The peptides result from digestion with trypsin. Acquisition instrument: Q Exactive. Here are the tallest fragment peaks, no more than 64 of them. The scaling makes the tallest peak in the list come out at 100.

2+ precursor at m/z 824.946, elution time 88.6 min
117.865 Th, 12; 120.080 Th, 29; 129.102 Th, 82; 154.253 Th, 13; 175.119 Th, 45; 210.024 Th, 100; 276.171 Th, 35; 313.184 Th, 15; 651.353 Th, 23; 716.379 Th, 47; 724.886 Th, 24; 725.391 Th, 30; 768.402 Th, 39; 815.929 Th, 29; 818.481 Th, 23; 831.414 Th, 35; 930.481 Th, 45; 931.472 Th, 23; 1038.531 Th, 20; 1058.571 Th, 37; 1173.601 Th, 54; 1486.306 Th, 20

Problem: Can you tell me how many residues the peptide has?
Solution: The peptide is 13 residues long.

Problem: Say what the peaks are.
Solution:
- 120.080: Imm-F
- 175.119: y1
- 276.171: internal-FK
- 651.353: y10^2
- 716.379: y5
- 724.886: y11^2
- 725.391: y11^2+i
- 768.402: y12^2
- 818.481: b7
- 831.414: y6
- 930.481: y7
- 1058.571: y8
- 1173.601: y9

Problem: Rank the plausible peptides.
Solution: ISFKDKVDQLYHR, probability 99%

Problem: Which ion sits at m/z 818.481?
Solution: Peak m/z 818.481 -> b7: the first 7 residues (ISFKDKV), charge 1+.

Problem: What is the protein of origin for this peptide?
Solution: Uncharacterized protein (C4B63_2g732, A0A2V2W4N8, Trypanosoma cruzi), residues 414 to 426; number of other genes with the same peptide: 3.